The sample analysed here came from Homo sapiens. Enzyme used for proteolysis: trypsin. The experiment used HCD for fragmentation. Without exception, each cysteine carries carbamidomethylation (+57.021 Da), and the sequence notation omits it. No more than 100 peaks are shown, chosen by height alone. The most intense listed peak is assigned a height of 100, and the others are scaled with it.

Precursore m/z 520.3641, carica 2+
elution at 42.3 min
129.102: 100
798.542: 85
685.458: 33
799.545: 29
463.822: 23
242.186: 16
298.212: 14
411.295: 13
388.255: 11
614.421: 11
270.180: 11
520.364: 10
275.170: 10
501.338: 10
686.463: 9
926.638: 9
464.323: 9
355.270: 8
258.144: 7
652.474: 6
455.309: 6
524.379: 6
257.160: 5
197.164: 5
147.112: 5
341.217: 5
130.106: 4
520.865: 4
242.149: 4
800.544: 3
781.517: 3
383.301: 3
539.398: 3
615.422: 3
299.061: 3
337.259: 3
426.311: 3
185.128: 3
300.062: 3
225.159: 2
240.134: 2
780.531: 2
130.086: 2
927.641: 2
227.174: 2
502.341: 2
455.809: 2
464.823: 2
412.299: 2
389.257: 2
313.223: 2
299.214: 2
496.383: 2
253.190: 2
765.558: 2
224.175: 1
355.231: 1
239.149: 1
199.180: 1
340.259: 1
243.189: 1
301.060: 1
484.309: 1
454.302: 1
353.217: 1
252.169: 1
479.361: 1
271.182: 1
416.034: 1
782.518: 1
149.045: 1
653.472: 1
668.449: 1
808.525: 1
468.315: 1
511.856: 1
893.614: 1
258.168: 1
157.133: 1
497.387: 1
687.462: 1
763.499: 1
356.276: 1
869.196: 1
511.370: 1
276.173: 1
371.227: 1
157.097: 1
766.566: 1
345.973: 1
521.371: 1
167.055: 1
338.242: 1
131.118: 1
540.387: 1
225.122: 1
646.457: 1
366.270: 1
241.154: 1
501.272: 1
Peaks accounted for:
y1 +K	147.112
y2 +Q	275.170
y3 +L	388.255
y4 +L	501.338
y5 +L	614.421
y6 +A	685.458
y7 +L	798.542
y8 +K	926.638
y8^2	463.822
b2 +IK	242.186
b3 +L	355.270
b6 +ALL	652.474
b7 +L	765.558
b8 +Q	893.614
y1-H2O	129.102
y1-NH3	130.086
y2-H2O	257.160
y2-NH3	258.144
y3-NH3	371.227
y4-NH3	484.309
y7-NH3	781.517
y8-NH3^2	455.309
b2-H2O	224.175
b2-NH3	225.159
b3-H2O	337.259
b3-NH3	338.242
precursor-NH3^2	511.856
precursor^2	520.364
int(LA-CO)	157.133
int(LA)	185.128
int(LL-CO)	199.180
int(LL)	227.174
int(LQ)	242.149
int(LAL)	298.212
int(KLA)	313.223
int(LLL)	340.259
int(LLQ)	355.231
int(LALL)	411.295
int(LLLQ)	468.315
y1-H2O+i	130.106
b2+i	243.189
y2+i	276.173
int(LAL)+i	299.214
b3+i	356.276
y3+i	389.257
int(LALL)+i	412.299
y8-NH3^2+i	455.809
y8^2+i	464.323
y8^2+2i	464.823
y4+i	502.341
precursor^2+i	520.865
precursor^2+2i	521.371
y5+i	615.422
b6+i	653.472
y6+i	686.463
y6+2i	687.462
b7+i	766.566
y7-NH3+i	782.518
y7+i	799.545
y7+2i	800.544
y8+i	927.641
Best candidate: IKLALLLQK, 99%
PTMs: none; Calculated mass: 1038.7165 Da; Stretches of unproven order: none